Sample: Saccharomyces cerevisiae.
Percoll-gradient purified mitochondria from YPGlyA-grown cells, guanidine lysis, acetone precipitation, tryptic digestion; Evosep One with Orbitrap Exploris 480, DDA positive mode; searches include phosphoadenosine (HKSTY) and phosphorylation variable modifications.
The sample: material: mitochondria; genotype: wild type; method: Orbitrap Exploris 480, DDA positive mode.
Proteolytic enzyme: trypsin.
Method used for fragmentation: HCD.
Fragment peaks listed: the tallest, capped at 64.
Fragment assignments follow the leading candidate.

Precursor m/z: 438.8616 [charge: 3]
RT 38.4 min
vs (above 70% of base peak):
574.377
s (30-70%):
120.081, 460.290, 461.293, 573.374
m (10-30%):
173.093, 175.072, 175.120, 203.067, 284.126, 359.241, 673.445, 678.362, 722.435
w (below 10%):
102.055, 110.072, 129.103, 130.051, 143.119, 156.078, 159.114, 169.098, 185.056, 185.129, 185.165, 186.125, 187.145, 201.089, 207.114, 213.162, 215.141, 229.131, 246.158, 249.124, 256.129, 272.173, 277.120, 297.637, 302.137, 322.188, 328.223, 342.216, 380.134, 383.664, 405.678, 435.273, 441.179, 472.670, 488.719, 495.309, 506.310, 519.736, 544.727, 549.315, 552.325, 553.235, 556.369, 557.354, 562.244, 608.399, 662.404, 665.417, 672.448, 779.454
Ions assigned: no ion series assigned
ID: no confident match